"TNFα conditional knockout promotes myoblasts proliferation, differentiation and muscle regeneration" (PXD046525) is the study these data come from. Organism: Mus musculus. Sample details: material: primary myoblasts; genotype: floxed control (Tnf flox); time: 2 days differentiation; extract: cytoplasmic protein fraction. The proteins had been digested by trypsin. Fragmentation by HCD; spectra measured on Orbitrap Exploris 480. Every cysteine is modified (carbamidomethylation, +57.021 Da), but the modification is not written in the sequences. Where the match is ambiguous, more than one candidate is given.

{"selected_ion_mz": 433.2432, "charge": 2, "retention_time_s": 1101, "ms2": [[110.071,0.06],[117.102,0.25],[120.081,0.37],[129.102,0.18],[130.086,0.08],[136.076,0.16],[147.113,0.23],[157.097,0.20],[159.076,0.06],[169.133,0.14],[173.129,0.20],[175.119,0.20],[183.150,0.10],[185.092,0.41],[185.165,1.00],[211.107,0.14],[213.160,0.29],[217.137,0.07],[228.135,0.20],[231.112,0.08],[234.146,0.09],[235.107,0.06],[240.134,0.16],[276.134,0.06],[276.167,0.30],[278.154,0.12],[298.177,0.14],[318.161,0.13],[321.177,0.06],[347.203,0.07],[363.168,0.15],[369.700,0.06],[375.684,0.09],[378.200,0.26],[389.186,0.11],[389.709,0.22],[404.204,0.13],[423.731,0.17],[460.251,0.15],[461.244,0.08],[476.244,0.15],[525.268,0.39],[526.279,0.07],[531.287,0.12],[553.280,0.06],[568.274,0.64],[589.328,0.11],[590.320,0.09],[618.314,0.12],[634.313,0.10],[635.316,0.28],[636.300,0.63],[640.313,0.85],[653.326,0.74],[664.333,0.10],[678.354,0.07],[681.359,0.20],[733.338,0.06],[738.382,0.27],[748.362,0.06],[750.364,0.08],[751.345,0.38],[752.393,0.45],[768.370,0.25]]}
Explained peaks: 147.11 = y1+ +K; 234.15 = y2+ +S; 321.18 = y3+ +S; 378.20 = y4+ +G; 525.27 = y5+ +F; 653.33 = y6+ +Q; 752.39 = y7+ +V; 213.16 = b2+ +IV; 129.10 = y1-H2O+; 130.09 = y1-NH3+; 635.32 = y6-H2O+; 636.30 = y6-NH3+; 318.16 = y6-H2O++; 185.17 = a2+; 120.08 = imm. F
What it could be:
* IVQFGSSK	99%
PTMs: none
Elemental formula: C39H64N10O12
Monoisotopic mass: 864.4705 Da
Bond coverage: 7 of 7
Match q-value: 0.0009
Organism: Mus musculus
Precursor neutral mass: 864.472 Da
Residues whose order the peaks leave open: none